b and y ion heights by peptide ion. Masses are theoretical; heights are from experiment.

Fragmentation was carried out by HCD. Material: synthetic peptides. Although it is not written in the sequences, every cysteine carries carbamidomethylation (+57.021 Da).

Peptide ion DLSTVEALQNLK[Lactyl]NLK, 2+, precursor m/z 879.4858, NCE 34
147.113[35] y1; 229.118[100] b2; 260.197[18] y2; 316.150[13] b3;
374.240[49] y3; 417.198[17] b4; 516.266[5] b5; 574.356[58] y4;
645.309[6] b6; 687.440[26] y5; 716.346[11] b7; 801.483[48] y6;
929.541[43] y7; 1042.625[64] y8; 1113.663[64] y9; 1242.705[78] y10;
1341.774[23] y11; 1442.821[6] y12; 1529.853[7] y13

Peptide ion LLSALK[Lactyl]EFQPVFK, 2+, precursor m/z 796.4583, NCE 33
147.113[20] y1; 227.175[35] b2; 294.181[33] y2; 314.207[31] b3;
385.245[18] b4; 393.250[4] y3; 490.302[100] y4; 498.329[4] b5;
547.798[6] y8^2+; 600.337[6] b10^2+; 604.340[3] y9^2+; 618.361[5] y5;
765.429[27] y6; 894.472[49] y7; 1094.588[56] y8; 1207.672[21] y9;
1278.709[10] y10; 1365.741[30] y11; 1478.825[2] y12

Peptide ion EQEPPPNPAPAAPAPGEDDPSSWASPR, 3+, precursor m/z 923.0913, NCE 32
175.119[28] y1; 258.108[11] b2; 272.172[21] y2; 359.204[16] y3;
387.151[8] b3; 430.241[5] y4; 559.249[1] y10^2+; 581.257[3] b5;
616.320[4] y5; 652.281[5] y12^2+; 700.807[100] y13^2+; 784.852[15] y15^2+;
790.384[7] y7; 792.352[25] b7; 820.371[19] y16^2+; 887.437[71] y8;
889.405[6] b8; 904.416[31] y18^2+; 960.442[32] b9; 988.461[13] y20^2+;
1002.464[12] y9; 1057.495[2] b10; 1117.491[14] y10; 1128.532[6] b11;
1142.535[12] y23^2+; 1191.062[7] y24^2+; 1199.569[10] b12; 1296.622[3] b13;
1303.555[13] y12; 1367.659[2] b14; 1400.608[35] y13; 1464.712[2] b15;
1471.645[12] y14; 1568.698[42] y15; 1639.735[4] y16; 1807.825[1] y18;
1975.914[1] y20

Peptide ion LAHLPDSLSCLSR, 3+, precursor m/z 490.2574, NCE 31
175.119[17] y1; 185.128[11] b2; 188.121[1] y3^2+; 268.136[6] y4^2+;
311.652[13] y5^2+; 322.187[31] b3; 324.179[5] b6^2+; 367.695[4] b7^2+;
368.195[1] y6^2+; 375.235[56] y3; 411.711[1] y7^2+; 424.237[4] b8^2+;
435.271[42] b4; 535.266[44] y4; 574.292[1] y10^2+; 622.298[100] y5;
647.351[6] b6; 734.383[41] b7; 735.382[21] y6; 822.414[2] y7;
847.467[5] b8; 934.499[1] b9; 937.441[1] y8; 1034.494[1] y9;
1094.530[1] b10

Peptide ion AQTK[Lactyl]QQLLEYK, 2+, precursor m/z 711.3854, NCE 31
147.113[55] y1; 200.103[100] b2; 301.151[14] b3; 310.176[87] y2;
315.166[4] b5^2+; 439.219[51] y3; 461.256[7] y7^2+; 501.267[5] b4;
552.303[33] y4; 611.838[7] y9^2+; 629.325[10] b5; 638.333[7] b10^2+;
665.387[11] y5; 757.384[3] b6; 793.445[38] y6; 870.468[7] b7;
921.504[61] y7; 983.552[2] b8; 1121.620[28] y8; 1222.668[65] y9

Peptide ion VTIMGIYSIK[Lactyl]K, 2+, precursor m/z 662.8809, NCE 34
147.113[12] y1; 201.123[45] b2; 314.207[23] b3; 347.229[78] y2;
460.313[18] y3; 502.269[5] b5; 547.345[38] y4; 710.408[54] y5;
823.492[15] y6; 865.449[3] b8; 880.514[100] y7; 1011.554[78] y8;
1124.638[29] y9; 1225.686[14] y10

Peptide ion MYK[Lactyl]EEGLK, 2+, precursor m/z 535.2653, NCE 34
147.113[19] y1; 260.197[3] y2; 295.111[7] b2; 317.218[18] y3;
388.213[5] y6^2+; 446.261[22] y4; 469.745[16] y7^2+; 495.227[9] b3;
575.304[38] y5; 624.270[1] b4; 775.420[100] y6; 923.418[1] b7;
938.483[70] y7

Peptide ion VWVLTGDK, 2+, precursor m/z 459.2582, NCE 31
147.113[42] y1; 262.140[10] y2; 267.150[10] y5^2+; 286.155[69] b2;
316.684[2] y6^2+; 319.161[16] y3; 385.223[14] b3; 409.724[6] y7^2+;
420.209[41] y4; 498.307[1] b4; 533.293[54] y5; 632.361[100] y6;
656.377[1] b6; 771.404[1] b7; 818.441[31] y7

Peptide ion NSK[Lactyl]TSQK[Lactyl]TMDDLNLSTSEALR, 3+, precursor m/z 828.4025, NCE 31
175.119[100] y1; 202.082[5] b2; 288.161[6] y5^2+; 288.203[26] y2;
359.240[14] y3; 402.198[47] b3; 488.283[24] y4; 503.246[21] b4;
552.306[4] y10^2+; 575.315[7] y5; 676.362[36] y6; 718.337[32] b6;
747.343[5] b12^2+; 763.394[57] y7; 783.377[11] y14^2+; 804.365[10] b13^2+;
876.479[31] y8; 883.435[2] y15^2+; 918.453[2] b7; 947.465[3] y16^2+;
990.521[33] y9; 1019.500[8] b8; 1103.605[33] y10; 1333.659[4] y12;
1380.595[3] b11; 1493.679[1] b12

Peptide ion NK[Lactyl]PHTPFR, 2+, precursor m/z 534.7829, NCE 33
175.119[5] y1; 315.166[26] b2; 322.187[1] y2; 329.177[7] y5^2+;
377.703[16] y6^2+; 412.219[1] b3; 419.240[11] y3; 477.761[4] y7^2+;
520.288[15] y4; 549.278[1] b4; 650.326[1] b5; 657.347[10] y5;
754.399[100] y6; 894.447[1] b7; 954.516[1] y7